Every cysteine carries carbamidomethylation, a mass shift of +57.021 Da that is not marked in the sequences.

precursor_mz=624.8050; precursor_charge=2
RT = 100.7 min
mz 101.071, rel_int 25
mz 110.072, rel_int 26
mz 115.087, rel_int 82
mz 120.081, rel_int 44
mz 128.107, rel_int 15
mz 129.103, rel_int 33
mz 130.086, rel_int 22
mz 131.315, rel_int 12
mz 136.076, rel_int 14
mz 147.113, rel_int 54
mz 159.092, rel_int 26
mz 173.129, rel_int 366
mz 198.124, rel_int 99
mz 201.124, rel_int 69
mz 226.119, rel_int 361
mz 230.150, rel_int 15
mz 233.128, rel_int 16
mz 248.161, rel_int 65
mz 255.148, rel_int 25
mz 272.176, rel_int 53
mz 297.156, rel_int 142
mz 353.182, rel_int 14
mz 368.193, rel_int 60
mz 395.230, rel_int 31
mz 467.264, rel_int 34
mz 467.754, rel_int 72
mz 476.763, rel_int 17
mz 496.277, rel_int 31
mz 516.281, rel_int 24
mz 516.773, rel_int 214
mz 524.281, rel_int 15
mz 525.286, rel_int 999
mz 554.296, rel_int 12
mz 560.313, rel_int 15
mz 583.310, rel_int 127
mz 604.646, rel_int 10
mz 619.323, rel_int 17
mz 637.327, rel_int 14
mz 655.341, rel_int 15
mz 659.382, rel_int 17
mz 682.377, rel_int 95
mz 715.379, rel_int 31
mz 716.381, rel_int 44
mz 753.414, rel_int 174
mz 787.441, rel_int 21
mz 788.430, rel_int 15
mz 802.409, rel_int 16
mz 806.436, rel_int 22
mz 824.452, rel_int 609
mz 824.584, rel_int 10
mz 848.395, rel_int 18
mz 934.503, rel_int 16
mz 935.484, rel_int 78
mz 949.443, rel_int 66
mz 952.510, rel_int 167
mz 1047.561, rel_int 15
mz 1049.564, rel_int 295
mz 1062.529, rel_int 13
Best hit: WLTTCDISPR - low, 55%; else FM[Oxidation]KTAEEFTK selected as M+1 - very low, 20%
Another sequence also explains some of the peaks.
Peak assignments, assuming the first:
949.443 → y8
272.176 → y2
159.092 → immonium W
255.148 → y2-NH3
848.395 → y7
1062.529 → y9

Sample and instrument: The sample: organism: Gallus gallus; fraction: high-pH fraction 7. Proteolytic enzyme: trypsin. Fragmentation: HCD; instrument: Q Exactive.